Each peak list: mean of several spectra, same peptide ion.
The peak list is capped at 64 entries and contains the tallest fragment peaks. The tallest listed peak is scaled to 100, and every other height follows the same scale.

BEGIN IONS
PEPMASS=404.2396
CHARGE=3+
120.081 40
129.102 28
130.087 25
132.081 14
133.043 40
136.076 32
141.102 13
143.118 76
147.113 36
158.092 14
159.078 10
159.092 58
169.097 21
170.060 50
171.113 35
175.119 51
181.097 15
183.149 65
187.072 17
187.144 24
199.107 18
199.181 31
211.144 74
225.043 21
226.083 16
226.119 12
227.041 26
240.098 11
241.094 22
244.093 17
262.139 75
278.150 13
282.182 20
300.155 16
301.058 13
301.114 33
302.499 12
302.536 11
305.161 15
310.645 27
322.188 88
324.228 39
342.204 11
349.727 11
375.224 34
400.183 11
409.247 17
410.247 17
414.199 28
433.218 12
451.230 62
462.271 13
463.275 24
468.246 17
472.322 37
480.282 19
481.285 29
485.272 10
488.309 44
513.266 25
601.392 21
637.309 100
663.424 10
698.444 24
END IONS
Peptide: LGENVPLLIDK, 99%
Calculated mass: 1209.6969 Da | Source protein: Uncharacterized protein YibT (yibT, Q2M7R5)
Fragment ions: 147.113 is y1 +K, 262.139 is y2 +D, 375.224 is y3 +I, 488.309 is y4 +L, 601.392 is y5 +L, 698.444 is y6 +P, 349.727 is y6²⁺, 171.113 is b2 +LG, 300.155 is b3 +E, 414.199 is b4 +N, 513.266 is b5 +V, 129.102 is y1-H2O, 130.087 is y1-NH3, 143.118 is a2, 485.272 is a5, 301.114 is internal-GEN, 324.228 is internal-PLL, 342.204 is internal-LID, 400.183 is internal-GENV

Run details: Sample origin: Escherichia coli. MS2 fragmentation method: HCD.